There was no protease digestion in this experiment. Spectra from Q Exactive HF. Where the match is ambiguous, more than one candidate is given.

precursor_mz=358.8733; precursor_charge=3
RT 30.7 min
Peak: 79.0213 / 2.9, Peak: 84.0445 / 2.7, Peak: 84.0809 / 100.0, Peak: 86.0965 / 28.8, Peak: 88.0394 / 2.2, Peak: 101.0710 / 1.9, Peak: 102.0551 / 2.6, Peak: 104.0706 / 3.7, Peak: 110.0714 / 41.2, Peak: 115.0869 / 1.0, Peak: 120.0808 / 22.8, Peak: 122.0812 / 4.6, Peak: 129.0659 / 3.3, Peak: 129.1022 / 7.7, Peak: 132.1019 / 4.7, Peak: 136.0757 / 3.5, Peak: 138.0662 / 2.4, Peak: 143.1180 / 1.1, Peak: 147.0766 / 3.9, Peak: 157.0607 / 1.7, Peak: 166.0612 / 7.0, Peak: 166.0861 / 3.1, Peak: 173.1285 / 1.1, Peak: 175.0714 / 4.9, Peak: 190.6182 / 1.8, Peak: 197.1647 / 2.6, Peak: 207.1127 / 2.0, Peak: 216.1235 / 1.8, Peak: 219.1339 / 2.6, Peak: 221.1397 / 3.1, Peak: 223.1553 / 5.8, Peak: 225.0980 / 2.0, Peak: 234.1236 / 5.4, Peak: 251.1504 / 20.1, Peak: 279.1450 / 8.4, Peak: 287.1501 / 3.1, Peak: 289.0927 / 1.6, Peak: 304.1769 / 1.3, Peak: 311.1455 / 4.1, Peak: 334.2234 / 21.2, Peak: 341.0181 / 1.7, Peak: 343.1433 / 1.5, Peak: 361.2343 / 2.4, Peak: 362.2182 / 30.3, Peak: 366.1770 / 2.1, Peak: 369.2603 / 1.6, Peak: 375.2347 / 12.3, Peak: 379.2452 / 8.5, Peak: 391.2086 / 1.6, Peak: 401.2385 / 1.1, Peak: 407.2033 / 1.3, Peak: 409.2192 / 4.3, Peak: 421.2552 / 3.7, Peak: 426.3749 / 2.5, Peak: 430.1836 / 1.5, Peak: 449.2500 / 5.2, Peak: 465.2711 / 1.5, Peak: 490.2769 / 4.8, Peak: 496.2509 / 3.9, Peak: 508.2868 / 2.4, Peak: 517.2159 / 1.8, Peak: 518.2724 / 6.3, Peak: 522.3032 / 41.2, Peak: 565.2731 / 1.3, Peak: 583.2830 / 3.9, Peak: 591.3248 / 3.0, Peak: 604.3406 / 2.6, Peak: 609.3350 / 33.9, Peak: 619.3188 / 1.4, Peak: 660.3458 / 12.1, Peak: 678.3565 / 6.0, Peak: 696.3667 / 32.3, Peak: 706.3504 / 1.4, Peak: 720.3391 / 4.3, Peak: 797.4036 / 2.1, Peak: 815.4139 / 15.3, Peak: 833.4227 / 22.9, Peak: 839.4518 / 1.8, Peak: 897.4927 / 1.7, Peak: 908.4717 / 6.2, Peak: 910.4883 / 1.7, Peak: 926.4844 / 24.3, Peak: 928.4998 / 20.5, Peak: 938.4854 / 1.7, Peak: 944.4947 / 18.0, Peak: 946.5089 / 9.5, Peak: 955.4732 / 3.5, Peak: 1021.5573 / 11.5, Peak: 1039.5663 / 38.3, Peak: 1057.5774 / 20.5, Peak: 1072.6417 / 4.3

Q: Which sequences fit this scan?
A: KIHSSFRSL
Chance of being right: 0.99

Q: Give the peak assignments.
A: y1 (132.1019), y2 (219.1339), y3 (375.2347), y4 (522.3032), y5 (609.3350), y6 (696.3667), y7 (833.4227), y8 (946.5089), b3 (379.2452), y5-H2O (591.3248), y6-H2O (678.3565), y7-H2O (815.4139), y8-H2O (928.4998), b3-H2O (361.2343), b3-NH3 (362.2182), b4-NH3 (449.2500), b7-NH3 (839.4518), b8-NH3 (926.4844), internal SS-CO (147.0766), internal SS-H2O (157.0607), internal SS (175.0714), internal IH-CO (223.1553), internal HS (225.0980), internal IH (251.1504), internal FR (304.1769), internal SFR (391.2086), imm. K-NH3 (84.0809), imm. L/I (86.0965), imm. H (110.0714), imm. F (120.0808)

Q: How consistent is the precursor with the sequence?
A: Error in ppm: -0.1 (calculated m/z 358.8733).

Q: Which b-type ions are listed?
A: b3.

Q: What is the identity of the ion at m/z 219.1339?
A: Peak m/z 219.1339 -> y2: the last 2 residues (SL), charge 1+.